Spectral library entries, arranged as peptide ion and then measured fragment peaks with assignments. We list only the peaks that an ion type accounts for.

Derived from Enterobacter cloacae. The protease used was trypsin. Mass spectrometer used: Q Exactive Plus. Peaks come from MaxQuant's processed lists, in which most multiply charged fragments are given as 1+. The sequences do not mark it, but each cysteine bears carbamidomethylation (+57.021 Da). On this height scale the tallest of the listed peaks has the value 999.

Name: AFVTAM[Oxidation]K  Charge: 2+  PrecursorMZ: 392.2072
72.082	432	imm V
74.061	143	imm T
84.082	212	imm K-NH3
120.081	999	imm F
129.103	246	y1-H2O
130.087	141	y1-NH3
147.113	413	y1
191.118	848	a2
219.114	360	b2
230.150	64	y2-CH4SO
294.149	154	y2
301.188	29	y3-CH4SO
365.185	130	y3
402.234	215	y4-CH4SO
466.234	335	y4
501.304	380	y5-CH4SO
547.289	42	y5-H2O
565.302	317	y5
Estimated confidence: almost certain, 98%

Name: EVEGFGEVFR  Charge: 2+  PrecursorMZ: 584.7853
84.045	159	imm E-H2O
102.056	381	a1
120.081	397	imm F
159.077	43	internal-EG-CO
169.061	36	internal-EG-H2O
175.119	233	y1
177.103	52	internal-GF-CO
187.072	240	internal-EG
201.124	799	a2
205.098	46	internal-GF
211.108	290	b2-H2O
229.119	180	b2
286.139	50	internal-VEG
305.161	48	y2-NH3
316.129	37	internal-EGF-H2O
322.188	155	y2
334.141	39	internal-EGF
340.151	97	b3-H2O
377.699	41	y6^2+
397.171	91	b4-H2O
421.257	214	y3
550.298	136	y4
607.321	999	y5
754.388	266	y6
811.412	794	y7
922.440	152	y8-H2O
940.453	838	y8
Estimated confidence: almost certain, 99%

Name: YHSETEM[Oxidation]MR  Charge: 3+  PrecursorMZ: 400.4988
84.045	477	imm E-H2O
102.056	645	imm E
104.053	60	imm M
110.072	748	imm H
136.076	492	imm Y
158.093	118	y1-NH3
175.119	767	y1
273.134	80	a2
301.130	999	b2
306.160	568	y2
370.154	104	b3-H2O
388.162	166	b3
389.198	683	y3-CH4SO
453.195	496	y3
499.195	65	b4-H2O
517.205	124	b4
518.242	257	y4-CH4SO
564.223	209	y4-H2O
582.237	241	y4
600.242	263	b5-H2O
618.249	84	b5
Estimated confidence: highly likely, 90%
Not ruled out: YHSETEMM[Oxidation]R, less likely, 10%

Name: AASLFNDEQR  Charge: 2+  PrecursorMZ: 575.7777
84.045	14	imm E-H2O
86.097	229	imm L/I
101.072	13	imm Q
115.087	195	a2
120.081	171	imm F
143.082	229	b2
158.093	14	y1-NH3
159.077	22	internal-AS
173.129	245	internal-SL-CO
175.120	86	y1
183.113	12	internal-SL-H2O
201.124	85	internal-SL
212.104	161	b3-H2O
230.114	214	b3
233.165	31	internal-LF-CO
254.150	32	internal-ASL-H2O
261.160	16	internal-LF
262.119	15	internal-FN
272.161	14	internal-ASL
286.151	21	y2-NH3
303.178	117	y2
315.203	38	a4
325.188	68	b4-H2O
330.182	22	internal-SLF-H2O
343.199	19	b4
348.193	15	internal-SLF
414.211	13	y3-H2O
432.221	129	y3
547.249	116	y4
644.265	56	y5-NH3
661.292	464	y5
791.334	78	y6-NH3
808.360	999	y6
921.445	176	y7
990.465	30	y8-H2O
1008.477	271	y8
1079.506	15	y9
Estimated confidence: almost certain, 99%